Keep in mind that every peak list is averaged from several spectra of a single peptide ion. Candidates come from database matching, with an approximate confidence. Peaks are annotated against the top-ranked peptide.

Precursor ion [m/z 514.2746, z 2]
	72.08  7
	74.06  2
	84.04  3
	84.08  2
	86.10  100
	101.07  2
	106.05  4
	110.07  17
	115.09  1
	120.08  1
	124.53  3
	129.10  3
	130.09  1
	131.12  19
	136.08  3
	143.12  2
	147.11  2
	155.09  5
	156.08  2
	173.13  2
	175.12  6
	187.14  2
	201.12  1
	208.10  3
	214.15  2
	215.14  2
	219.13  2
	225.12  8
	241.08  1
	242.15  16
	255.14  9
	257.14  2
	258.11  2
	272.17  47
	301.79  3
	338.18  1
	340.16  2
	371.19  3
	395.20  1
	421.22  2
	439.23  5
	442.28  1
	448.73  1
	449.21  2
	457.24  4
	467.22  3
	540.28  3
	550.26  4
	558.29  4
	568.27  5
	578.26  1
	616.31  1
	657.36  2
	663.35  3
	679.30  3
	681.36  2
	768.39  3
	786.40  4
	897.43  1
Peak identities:
- y1 +S, 106.05
- y2 +L, 219.13
- y4 +HT, 457.24
- y5 +T, 558.29
- y6 +V, 657.36
- y7 +E, 786.40
- b2 +IQ, 242.15
- b3 +E, 371.19
- y2-H2O, 201.12
- y4-H2O, 439.23
- y5-H2O, 540.28
- y7-H2O, 768.39
- y8-NH3, 897.43
- y8-H2O 2+, 448.73
- b2-NH3, 225.12
- a2, 214.15
- internal-TL-CO, 187.14
- internal-TL, 215.14
- internal-QE, 258.11
- internal-VTH, 338.18
- internal-THT, 340.16
- internal-EVTH, 467.22
- V immonium, 72.08
- T immonium, 74.06
- E-H2O immonium, 84.04
- L/I immonium, 86.10
- Q immonium, 101.07
- H immonium, 110.07
Sequence: IQEVTHTLS - very strong
Modifications: none; Molecular formula: C44H74N12O16; Calculated monoisotopic mass: 1026.5346 Da; Explained intensity: 59%; Protein: Peptide antibiotic transporter SbmA (sbmA, P0AFY6); Residues: 398-406

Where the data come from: The biological material was derived from Escherichia coli. Fragmentation used: HCD.